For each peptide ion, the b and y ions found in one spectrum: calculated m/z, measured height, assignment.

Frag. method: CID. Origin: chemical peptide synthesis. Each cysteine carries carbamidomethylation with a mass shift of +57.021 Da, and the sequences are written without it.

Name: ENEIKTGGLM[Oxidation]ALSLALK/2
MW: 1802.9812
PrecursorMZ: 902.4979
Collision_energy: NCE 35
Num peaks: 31
331.234 13 y3
373.135 16 b3
444.318 10 y4
486.219 13 b4
531.350 16 y5
580.784 6 b11++
614.314 6 b5
637.326 6 b12++
644.434 10 y6
659.892 26 y13++
680.842 6 b13++
715.362 26 b6
716.434 61 y14++
737.385 10 b14++
772.384 16 b7
780.955 10 y15++
829.405 32 b8
837.977 39 y16++
862.507 32 y8
942.489 3 b9
975.591 6 y9
1032.612 16 y10
1089.634 58 y11
1190.681 100 y12
1273.646 10 b12
1318.776 35 y13
1360.678 6 b13
1431.860 3 y14
1473.762 6 b14
1544.799 6 b15
1657.883 3 b16

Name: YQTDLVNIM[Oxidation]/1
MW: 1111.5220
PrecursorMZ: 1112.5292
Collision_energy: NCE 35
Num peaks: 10
393.177 8 b3
492.249 10 y4
508.204 7 b4
605.333 6 y5
621.288 8 b5
720.356 35 b6
821.407 6 y7
834.399 18 b7
947.483 100 b8
949.466 1 y8

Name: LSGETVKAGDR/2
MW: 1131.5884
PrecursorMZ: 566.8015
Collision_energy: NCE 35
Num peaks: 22
175.119 20 y1
201.123 5 b2
273.653 5 y5++
347.167 17 y3
373.711 15 y7++
387.187 7 b4
418.204 39 y4
438.233 12 y8++
466.743 85 y9++
479.746 5 b10++
488.235 7 b5
510.259 100 y10++
546.299 54 y5
587.304 7 b6
645.368 24 y6
715.398 22 b7
746.416 32 y7
786.436 17 b8
875.458 2 y8
932.480 20 y9
958.484 39 b10
1019.512 7 y10

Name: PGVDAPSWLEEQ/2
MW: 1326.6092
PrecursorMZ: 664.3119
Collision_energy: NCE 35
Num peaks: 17
254.150 4 b3
276.119 16 y2
369.177 18 b4
405.162 20 y3
440.214 72 b5
518.246 99 y4
537.267 6 b6
624.299 17 b7
704.325 15 y5
791.357 5 y6
810.378 100 b8
888.410 96 y7
923.462 53 b9
959.447 15 y8
1052.505 35 b10
1074.474 3 y9
1181.547 26 b11

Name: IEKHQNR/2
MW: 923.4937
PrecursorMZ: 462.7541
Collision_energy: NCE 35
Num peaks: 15
175.119 6 y1
243.134 9 b2
277.643 13 y4++
289.162 7 y2
318.677 1 b5++
341.691 61 y5++
371.229 11 b3
406.212 23 y6++
417.220 30 y3
508.288 3 b4
554.279 100 y4
636.346 7 b5
682.374 24 y5
750.389 3 b6
811.417 3 y6

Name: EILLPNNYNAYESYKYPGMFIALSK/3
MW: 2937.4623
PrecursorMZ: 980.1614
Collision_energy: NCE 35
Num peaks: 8
356.218 3 b3
469.302 2 b4
963.533 2 y9
1126.597 1 y10
1130.043 2 y19++
1235.591 100 y21++
1292.133 8 y22++
1348.675 3 y23++

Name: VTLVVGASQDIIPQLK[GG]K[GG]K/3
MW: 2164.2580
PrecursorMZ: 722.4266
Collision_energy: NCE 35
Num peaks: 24
314.207 7 b3
389.251 1 y2
413.276 25 b4
485.296 29 y6++
512.344 19 b5
541.838 10 y7++
569.366 4 b6
631.389 2 y3
640.403 8 b7
655.893 32 y9++
744.473 1 y4
763.438 35 y11++
798.957 16 y12++
827.468 100 y13++
855.493 1 b9
877.002 63 y14++
926.536 54 y15++
969.584 11 y6
970.520 7 b10
983.078 42 y16++
1033.602 3 y17++
1082.668 2 y7
1083.604 4 b11
1196.688 4 b12